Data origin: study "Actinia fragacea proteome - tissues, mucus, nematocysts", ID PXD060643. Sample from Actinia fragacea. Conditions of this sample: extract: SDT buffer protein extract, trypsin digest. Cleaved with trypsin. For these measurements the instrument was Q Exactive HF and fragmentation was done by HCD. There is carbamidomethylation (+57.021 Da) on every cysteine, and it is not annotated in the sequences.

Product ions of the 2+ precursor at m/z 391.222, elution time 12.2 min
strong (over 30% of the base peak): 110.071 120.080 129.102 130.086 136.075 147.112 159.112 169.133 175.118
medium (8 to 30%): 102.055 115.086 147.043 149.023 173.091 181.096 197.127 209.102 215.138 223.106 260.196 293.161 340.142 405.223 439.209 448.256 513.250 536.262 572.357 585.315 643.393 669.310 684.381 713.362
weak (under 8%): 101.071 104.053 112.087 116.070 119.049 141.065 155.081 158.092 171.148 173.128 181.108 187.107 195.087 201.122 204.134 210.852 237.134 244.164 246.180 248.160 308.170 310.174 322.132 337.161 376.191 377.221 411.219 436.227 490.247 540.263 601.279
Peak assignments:
ion	m/z
imm. M	104.053
imm. H	110.071
y1-H2O	129.102
y1-NH3	130.086
y1	147.112
a2	169.133
b2	197.127
y2	246.180
y5++	293.161
VHA internal	308.170
HAM internal	340.142
y3	377.221
b4	405.223
VHAM internal	439.209
y4	448.256
b5	536.262
y5	585.315
y6	684.381
Leading candidate: PVHAMVK 99%
Mods: none
Elemental formula: C35H60N10O8S
Calculated monoisotopic mass: 780.4316 Da
Explained intensity: 42%
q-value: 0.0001
Specificity: one end was not made by the enzyme
Residues the ladder does not order: none